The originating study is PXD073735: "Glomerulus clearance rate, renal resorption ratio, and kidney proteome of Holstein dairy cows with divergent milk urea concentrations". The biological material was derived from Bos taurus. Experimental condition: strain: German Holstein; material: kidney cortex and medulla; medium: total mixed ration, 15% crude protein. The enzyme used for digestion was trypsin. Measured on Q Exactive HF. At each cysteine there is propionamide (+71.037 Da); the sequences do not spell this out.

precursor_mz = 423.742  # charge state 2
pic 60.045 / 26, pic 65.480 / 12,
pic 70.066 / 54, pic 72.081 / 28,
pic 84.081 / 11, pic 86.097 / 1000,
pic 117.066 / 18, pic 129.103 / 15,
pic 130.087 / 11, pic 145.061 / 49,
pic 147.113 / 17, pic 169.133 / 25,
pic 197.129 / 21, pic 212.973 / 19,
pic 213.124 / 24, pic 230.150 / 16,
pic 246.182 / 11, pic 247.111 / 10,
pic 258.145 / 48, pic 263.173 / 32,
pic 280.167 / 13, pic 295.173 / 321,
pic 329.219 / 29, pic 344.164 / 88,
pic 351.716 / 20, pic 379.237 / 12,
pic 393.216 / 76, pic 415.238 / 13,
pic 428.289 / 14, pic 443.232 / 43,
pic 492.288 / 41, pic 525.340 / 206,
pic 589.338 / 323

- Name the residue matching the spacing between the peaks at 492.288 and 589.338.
  Subtraction gives 97.050, which matches the residue mass of proline (P) (97.053).

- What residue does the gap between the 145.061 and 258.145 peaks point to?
  Spacing 113.084 -> leucine or isoleucine (L/I), residue mass 113.084.

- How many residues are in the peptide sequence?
  Peptide length = 8 residues.

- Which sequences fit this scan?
  #1 SGLPVM(+15.99)VK (0.99)

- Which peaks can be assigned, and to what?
  y1: 147.113
y2: 246.182
y3: 393.216
y4: 492.288
y5: 589.338
y5^2+: 295.173
y6^2+: 351.716
b2: 145.061
b3: 258.145
y1-H2O: 129.103
y1-NH3: 130.087
y3-CH4SO: 329.219
y4-CH4SO: 428.289
y5-CH4SO: 525.340
y5-CH4SO^2+: 263.173
a1: 60.045
a2: 117.066
a3: 230.150
int. PV-CO: 169.133
int. PV: 197.129
int. VM(+15.99): 247.111
int. PVM(+15.99): 344.164
int. PVM(+15.99)V: 443.232
P immonium: 70.066
V immonium: 72.081
K-NH3 immonium: 84.081
L/I immonium: 86.097

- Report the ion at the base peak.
  You are looking at L/I immonium at m/z 86.097, which corresponds to the immonium ion of leucine or isoleucine.

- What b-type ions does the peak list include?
  b2 and b3.

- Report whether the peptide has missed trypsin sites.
  No missed cleavages.

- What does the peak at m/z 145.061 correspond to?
  It is b2 at m/z 145.061: the first 2 residues (SG), charge 1+.